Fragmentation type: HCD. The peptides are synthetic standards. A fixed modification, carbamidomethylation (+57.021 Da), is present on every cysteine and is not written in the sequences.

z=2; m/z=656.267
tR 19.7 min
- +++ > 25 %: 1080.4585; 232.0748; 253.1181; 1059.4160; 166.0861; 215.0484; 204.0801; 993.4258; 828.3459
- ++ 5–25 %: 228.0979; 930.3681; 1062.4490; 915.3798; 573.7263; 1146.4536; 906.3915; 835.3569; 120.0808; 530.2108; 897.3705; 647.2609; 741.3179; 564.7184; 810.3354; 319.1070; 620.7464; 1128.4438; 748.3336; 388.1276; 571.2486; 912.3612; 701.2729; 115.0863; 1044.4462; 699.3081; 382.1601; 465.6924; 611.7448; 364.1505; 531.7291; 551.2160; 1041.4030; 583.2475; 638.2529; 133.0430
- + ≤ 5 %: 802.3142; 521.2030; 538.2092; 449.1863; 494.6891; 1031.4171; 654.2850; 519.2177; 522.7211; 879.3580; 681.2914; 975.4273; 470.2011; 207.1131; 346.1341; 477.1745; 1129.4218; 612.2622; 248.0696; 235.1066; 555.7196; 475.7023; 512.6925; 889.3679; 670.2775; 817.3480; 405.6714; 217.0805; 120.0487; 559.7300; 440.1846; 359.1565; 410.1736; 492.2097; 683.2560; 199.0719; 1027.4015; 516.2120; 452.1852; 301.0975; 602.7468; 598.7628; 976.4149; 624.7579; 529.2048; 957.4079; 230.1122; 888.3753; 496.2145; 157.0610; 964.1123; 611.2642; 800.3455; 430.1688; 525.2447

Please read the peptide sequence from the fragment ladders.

Precursor at m/z 656.267 and 2+, hence neutral mass 1310.519 Da.

Start at 19.018 (water plus a proton) and follow the y series from the C-terminus:
y1 166.0861: +147.0683 = F
y2 253.1181: +87.0320 = S
y3 382.1601: +129.0420 = E
y5 611.2642: +229.1041 = a gap consistent with Q + T
y7 835.3569: +224.0927 = a gap consistent with H + S
y8 906.3915: +71.0346 = A
y9 993.4258: +87.0343 = S
y10 1080.4585: +87.0327 = S
The gap from the last y ion to the whole peptide (MH+) is 231.07, which corresponds to a gap consistent with A + C(+57.02)

The b ladder begins at 1.007 (a proton) and is read from the N-terminus:
b2 232.0748: +231.0675 = a gap consistent with A + C(+57.02)
b3 319.1070: +87.0322 = S
b5 477.1745: +158.0675 = a gap consistent with A + S, or G + T
b7 701.2729: +224.0984 = a gap consistent with H + S
b8 802.3142: +101.0413 = T
b9 930.3681: +128.0539 = Q
b10 1059.4160: +129.0479 = E
b11 1146.4536: +87.0376 = S
Gap between the last b ion and the whole peptide (MH+, less water): 147.06 = F

That gives {231.0675}SSA{224.0984}TQESF; these steps do not settle the rest.

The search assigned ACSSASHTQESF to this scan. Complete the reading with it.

231.0675 = AC[+57.0215] (calculated 231.068)
224.0984 = SH (calculated 224.091)
Calculated mass 1310.520 Da; observed 1310.519 Da.

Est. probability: 99%
Peak assignments: 1080.4585 y10, 232.0748 b2, 253.1181 y2, 1059.4160 b10, 166.0861 y1, 204.0801 a2, 993.4258 y9, 930.3681 b9, 1062.4490 y10-18, 573.7263 b11^2+, 1146.4536 b11, 906.3915 y8, 835.3569 y7, 120.0808 imm(F), 530.2108 b10^2+, 647.2609 prec-18^2+, 564.7184 b11-18^2+, 319.1070 b3, 620.7464 y11^2+, 1128.4438 b11-18, 388.1276 b4-18, 912.3612 b9-18, 701.2729 b7, 382.1601 y3, 465.6924 b9^2+, 611.7448 y11-18^2+, 364.1505 y3-18, 531.7291 y10-18^2+, 1041.4030 b10-18, 133.0430 imm(C(cam)), 802.3142 b8, 521.2030 b10-18^2+, 1031.4171 a10, 477.1745 b5, 1129.4218 b11-17, 248.0696 internal CS, 235.1066 y2-18, 889.3679 y8-17, 817.3480 y7-18, 217.0805 internal ES, 359.1565 internal TQE, 492.2097 y4-18, 683.2560 b7-18, 199.0719 internal ES-18, 301.0975 b3-18, 230.1122 internal TQ, 888.3753 y8-18, 496.2145 internal HTQE, 611.2642 y5